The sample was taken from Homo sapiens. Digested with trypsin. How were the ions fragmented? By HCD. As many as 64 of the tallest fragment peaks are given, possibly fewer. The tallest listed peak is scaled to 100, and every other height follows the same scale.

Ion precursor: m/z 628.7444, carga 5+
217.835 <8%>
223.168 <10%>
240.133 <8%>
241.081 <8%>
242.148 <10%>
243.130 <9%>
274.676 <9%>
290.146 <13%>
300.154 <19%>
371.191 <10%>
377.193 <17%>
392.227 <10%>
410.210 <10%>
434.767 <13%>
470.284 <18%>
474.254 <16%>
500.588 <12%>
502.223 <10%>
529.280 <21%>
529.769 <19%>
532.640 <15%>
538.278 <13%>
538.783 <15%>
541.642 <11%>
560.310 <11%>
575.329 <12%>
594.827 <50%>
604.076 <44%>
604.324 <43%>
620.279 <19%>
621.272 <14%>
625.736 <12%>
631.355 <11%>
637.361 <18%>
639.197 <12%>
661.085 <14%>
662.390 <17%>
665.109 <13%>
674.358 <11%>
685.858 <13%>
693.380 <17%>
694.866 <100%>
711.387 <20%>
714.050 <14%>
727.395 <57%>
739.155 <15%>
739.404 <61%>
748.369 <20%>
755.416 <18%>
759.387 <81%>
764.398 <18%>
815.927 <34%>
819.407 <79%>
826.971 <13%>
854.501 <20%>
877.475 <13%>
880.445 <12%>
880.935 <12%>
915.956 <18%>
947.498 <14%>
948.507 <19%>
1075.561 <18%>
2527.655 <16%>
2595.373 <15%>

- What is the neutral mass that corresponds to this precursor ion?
  Take the m/z, subtract 1.00728, multiply what remains by 5, and you get 3138.686 Da.

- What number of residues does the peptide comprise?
  A total of 28 residues.

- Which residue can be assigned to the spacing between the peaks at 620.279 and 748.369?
  That is a gap of 128.090, so it matches lysine (K) (residue mass 128.095).

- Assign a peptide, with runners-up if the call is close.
  1. GELALKDARNKLAELEEALQKAKQDMAR, probability 0.99

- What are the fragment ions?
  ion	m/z
LQ internal	242.148
EL internal	243.130
b3	300.154
b4	371.191
y3	377.193
y7²⁺	410.210
ARNK internal	470.284
y8²⁺	474.254
y9-H2O²⁺	529.280
y9-NH3²⁺	529.769
y9²⁺	538.278
y9²⁺ 13C	538.783
b15³⁺	541.642
y10²⁺	594.827
y5	620.279
y12-H2O²⁺	685.858
y12²⁺	694.866
b7	727.395
y6	748.369
b14²⁺	755.416
y13²⁺	759.387
y14²⁺	815.927
y7	819.407
y15²⁺	880.445
y16²⁺	915.956
y8	947.498
y9	1075.561

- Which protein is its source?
  Keratin, type II cytoskeletal 5 (KRT5, P13647), residues 421 to 448.

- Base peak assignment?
  m/z 694.866 is due to y12²⁺, that is, the last 12 residues (EALQKAKQDMAR), charge 2+.